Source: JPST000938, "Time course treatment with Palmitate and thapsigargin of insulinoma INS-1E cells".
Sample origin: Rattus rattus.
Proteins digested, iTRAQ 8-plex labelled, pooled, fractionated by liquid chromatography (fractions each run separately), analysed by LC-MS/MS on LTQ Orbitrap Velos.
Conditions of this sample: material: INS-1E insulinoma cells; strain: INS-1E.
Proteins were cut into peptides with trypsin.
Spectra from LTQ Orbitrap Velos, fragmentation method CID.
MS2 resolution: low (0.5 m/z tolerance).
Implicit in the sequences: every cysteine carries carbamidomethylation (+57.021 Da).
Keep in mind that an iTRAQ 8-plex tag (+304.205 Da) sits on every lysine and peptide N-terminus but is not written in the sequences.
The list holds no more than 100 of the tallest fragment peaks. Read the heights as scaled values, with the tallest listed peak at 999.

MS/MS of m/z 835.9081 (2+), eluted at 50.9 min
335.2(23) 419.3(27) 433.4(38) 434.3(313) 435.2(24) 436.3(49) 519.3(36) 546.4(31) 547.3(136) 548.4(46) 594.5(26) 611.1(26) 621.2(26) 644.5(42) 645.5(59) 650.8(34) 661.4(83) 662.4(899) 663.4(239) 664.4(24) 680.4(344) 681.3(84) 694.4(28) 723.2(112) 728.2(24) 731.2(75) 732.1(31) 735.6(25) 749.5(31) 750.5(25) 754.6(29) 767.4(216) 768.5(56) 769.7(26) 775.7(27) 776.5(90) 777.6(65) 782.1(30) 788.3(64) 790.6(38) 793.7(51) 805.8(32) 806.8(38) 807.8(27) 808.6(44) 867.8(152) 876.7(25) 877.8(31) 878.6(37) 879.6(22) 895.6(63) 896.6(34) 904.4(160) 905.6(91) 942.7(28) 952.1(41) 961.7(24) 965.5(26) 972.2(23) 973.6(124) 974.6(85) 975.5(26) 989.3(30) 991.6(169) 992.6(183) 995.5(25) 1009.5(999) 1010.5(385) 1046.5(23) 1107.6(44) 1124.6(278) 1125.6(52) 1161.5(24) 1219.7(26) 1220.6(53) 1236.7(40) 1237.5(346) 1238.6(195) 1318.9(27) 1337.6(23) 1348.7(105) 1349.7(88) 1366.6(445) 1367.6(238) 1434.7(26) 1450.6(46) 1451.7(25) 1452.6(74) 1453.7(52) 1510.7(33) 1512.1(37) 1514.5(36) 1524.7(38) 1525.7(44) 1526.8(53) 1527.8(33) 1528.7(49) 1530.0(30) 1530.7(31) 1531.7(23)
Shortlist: {"ELDNQSPFTCR": "very strong"}
Formula: C63[13C]7H111N20[15N]O24S
Calculated mass: 1669.8037 Da
Precursor mass error: -1.2 ppm
Explained intensity: 61%
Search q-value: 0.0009
Protein: Alpha-1B-glycoprotein (A1bg, Q9EPH1)
Interpreted peaks:
y2	335.2
y3	436.3
y5	680.4
y6	767.4
y8	1009.5
y9	1124.6
y10	1237.5
b1	434.3
b2	547.3
b3	662.4
b4	776.5
b5	904.4
b6	991.6
y3-NH3	419.3
y9-NH3	1107.6
y10-H2O	1219.7
y10-NH3	1220.6
b6-H2O	973.6
a2	519.3
b1 isotope	435.2
b2 isotope	548.4
b3 isotope	663.4
y5 isotope	681.3
y6 isotope	768.5
b5 isotope	905.6
b6-H2O isotope	974.6
y8 isotope	1010.5
y9 isotope	1125.6
y10 isotope	1238.6